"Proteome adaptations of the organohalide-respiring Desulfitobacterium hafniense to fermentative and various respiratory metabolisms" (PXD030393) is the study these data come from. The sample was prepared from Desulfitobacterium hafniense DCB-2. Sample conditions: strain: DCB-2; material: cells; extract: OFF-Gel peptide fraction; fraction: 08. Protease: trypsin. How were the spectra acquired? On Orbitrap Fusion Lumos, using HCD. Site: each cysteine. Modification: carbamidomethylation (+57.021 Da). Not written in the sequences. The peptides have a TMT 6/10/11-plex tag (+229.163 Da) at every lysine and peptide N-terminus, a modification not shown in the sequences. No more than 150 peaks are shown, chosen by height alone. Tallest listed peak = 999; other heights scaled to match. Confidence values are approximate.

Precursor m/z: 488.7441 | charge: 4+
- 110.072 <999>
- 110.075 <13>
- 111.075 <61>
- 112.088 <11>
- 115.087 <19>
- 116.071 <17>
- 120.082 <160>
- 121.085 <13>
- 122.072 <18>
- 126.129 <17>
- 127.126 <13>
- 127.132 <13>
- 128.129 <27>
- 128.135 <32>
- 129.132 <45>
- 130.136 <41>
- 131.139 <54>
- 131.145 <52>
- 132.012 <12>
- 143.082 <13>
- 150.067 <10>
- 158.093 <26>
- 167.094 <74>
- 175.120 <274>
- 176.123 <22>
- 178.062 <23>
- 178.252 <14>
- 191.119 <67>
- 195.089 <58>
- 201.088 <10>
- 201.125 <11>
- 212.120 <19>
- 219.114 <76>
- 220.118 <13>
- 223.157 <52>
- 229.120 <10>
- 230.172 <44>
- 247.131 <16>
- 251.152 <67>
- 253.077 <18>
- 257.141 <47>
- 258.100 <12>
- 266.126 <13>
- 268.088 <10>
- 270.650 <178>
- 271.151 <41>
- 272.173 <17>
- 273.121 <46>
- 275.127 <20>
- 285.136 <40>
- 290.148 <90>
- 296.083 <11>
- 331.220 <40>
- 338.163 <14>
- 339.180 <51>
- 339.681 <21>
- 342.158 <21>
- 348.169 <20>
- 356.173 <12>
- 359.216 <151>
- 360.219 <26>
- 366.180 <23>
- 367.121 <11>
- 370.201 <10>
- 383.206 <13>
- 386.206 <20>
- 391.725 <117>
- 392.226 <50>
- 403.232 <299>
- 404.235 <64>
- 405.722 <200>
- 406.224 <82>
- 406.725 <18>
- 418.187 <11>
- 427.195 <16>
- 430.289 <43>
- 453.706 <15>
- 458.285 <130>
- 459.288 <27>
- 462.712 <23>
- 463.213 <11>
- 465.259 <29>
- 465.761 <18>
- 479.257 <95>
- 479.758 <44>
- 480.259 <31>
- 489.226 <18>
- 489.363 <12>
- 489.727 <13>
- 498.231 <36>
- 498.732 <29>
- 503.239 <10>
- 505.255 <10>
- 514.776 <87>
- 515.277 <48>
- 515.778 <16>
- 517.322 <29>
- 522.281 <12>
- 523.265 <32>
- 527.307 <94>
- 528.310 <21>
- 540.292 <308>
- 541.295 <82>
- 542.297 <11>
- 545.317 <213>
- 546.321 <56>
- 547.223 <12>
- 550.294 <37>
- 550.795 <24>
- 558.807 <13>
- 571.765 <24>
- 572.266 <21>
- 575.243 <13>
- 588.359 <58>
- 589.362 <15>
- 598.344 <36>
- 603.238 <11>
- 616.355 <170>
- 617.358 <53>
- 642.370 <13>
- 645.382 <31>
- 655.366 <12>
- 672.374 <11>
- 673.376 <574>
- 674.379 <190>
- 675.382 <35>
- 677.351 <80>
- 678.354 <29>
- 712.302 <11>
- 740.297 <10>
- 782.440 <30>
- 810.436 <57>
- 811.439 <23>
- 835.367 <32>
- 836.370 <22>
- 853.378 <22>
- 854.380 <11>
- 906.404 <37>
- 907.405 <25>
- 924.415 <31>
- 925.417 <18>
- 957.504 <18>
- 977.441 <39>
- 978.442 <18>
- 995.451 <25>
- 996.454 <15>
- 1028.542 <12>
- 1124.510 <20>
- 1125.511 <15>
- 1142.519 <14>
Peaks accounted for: 110.072 = imm(H) | 673.376 = b5 | 540.292 = y4 | 403.232 = y3 | 175.120 = y1 | 545.317 = b3 | 405.722 = b6^2 | 674.379 = b5+i | 270.650 = y4^2 | 616.355 = b4 | 120.082 = imm(F) | 359.216 = b1 | 458.285 = b2 | 479.257 = b7^2 | 527.307 = b3-18 | 290.148 = y2 | 514.776 = b8^2 | 406.224 = b6^2+i | 541.295 = y4+i | 219.114 = FA internal | 167.094 = GH-28 internal | 191.119 = FA-28 internal | 251.152 = HL internal | 404.235 = y3+i | 111.075 = imm(H)+i | 195.089 = GH internal | 588.359 = a4 | 810.436 = b6 | 546.321 = b3+i | 131.139 = reporter | 617.358 = b4+i | 131.145 = reporter | 223.157 = HL-28 internal | 515.277 = b8^2+i | 257.141 = HF-28 internal | 273.121 = y2-17 | 129.132 = reporter | 479.758 = b7^2+i | 230.172 = tag ion | 430.289 = a2 | 271.151 = y4^2+i | 130.136 = reporter | 331.220 = a1 | 285.136 = HF internal | 977.441 = y8-18 | 906.404 = y7-18 | 550.294 = b9^2 | 498.231 = y8^2 | 598.344 = b4-18 | 675.382 = b5+2i | 835.367 = y6-18 | 128.135 = reporter | 523.265 = y4-17 | 645.382 = a5 | 924.415 = y7 | 480.259 = b7^2+2i | 782.440 = a6 | 498.732 = y8^2+i | 517.322 = a3 | 128.129 = reporter | 459.288 = b2+i | 158.093 = y1-17 | 360.219 = b1+i | 907.405 = y7-18+i | 995.451 = y8 | 571.765 = y9^2 | 550.795 = b9^2+i | 811.439 = b6+i | 462.712 = y7^2 | 366.180 = HLD internal | 836.370 = y6-18+i | 853.378 = y6 | 176.123 = y1+i | 528.310 = b3-18+i | 342.158 = GHF internal | 572.266 = y9^2+i | 1124.510 = y9-18 | 386.206 = y3-17 | 115.087 = AA-28 internal | 925.417 = y7+i | 957.504 = b7 | 406.725 = b6^2+2i | 978.442 = y8-18+i | 126.129 = reporter | 427.195 = y6^2 | 515.778 = b8^2+2i | 589.362 = a4+i | 453.706 = y7-18^2 | 1125.511 = y9-18+i | 996.454 = y8+i | 1142.519 = y9 | 127.126 = reporter | 143.082 = AA internal | 266.126 = AGH internal | 127.132 = reporter | 121.085 = imm(F)+i | 220.118 = FA internal+i | 1028.542 = b8 | 655.366 = b5-18 | 522.281 = y4-18 | 356.173 = HFA internal | 463.213 = y7^2+i | 418.187 = y6-18^2 | 854.380 = y6+i | 201.125 = LD-28 internal | 542.297 = y4+2i | 112.088 = imm(R-17) | 229.120 = LD internal
Best match: EVSAGHFAACH(ox)HLDR
Confidence: moderate, 75%
Also possible: none of these (very low, 25%)